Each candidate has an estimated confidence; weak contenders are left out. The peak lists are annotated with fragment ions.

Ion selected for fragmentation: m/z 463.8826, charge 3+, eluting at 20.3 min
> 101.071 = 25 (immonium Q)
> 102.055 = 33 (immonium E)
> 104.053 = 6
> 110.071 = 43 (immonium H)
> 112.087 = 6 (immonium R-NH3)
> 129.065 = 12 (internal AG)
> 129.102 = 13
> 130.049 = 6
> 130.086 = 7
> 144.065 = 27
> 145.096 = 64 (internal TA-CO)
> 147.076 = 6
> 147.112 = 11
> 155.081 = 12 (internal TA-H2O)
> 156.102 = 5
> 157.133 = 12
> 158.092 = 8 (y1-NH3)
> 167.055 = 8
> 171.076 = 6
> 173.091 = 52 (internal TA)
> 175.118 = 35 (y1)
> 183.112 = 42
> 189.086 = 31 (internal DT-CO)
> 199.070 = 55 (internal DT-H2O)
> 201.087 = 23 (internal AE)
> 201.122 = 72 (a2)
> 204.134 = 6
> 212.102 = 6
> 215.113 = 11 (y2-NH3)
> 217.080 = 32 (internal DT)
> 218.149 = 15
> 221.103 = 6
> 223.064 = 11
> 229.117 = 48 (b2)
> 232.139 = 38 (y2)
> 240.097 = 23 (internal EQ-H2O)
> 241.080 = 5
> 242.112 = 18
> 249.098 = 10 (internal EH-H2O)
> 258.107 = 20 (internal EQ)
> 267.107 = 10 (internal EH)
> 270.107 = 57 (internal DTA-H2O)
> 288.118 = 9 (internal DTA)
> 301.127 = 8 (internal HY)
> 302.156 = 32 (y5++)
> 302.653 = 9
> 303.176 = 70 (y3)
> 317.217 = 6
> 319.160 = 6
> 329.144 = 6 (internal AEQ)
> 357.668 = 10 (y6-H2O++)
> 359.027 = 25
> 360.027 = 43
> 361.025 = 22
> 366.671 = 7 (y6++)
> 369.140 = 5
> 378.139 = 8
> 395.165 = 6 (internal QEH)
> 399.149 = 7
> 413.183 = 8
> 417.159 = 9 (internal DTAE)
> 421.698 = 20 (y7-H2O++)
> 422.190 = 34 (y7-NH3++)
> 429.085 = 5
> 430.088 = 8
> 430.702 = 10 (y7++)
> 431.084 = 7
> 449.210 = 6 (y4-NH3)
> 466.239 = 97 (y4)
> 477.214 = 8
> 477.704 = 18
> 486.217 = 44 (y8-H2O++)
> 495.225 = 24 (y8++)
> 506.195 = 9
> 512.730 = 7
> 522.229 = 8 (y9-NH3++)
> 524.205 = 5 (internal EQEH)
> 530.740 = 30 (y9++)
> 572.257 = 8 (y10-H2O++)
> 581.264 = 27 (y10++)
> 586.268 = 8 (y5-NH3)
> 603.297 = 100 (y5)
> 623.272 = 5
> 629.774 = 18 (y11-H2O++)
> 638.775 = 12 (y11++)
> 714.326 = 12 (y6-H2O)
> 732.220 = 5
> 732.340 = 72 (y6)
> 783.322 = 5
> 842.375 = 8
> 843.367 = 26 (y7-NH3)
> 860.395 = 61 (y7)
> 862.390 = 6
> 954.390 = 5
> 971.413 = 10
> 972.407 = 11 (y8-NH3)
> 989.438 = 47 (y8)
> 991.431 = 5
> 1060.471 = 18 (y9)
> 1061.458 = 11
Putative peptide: IDTAEQEHYAGR - 0.99
Calculated mass: 1388.6321 Da
Mass error: -4.4 ppm
Matched intensity: 77%
Backbone bonds with an ion: 11 of 11
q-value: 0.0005
Taxon: Nitrospira moscoviensis
Neutral mass: 1388.626 Da

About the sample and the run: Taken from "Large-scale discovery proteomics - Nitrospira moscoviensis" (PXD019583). Material from Nitrospira moscoviensis was analysed. Conditions of this sample: run type: fraction series; strain: M-1; genome: NZ_CP011801.1; material: cells; medium: NOB mineral salts medium with nitrite; setting: membrane bioreactor, steady state; extract: soluble protein fraction, high pH reversed-phase fractionated; fraction: high pH fraction 1. enzyme=trypsin. The mass spectrometer was Q Exactive.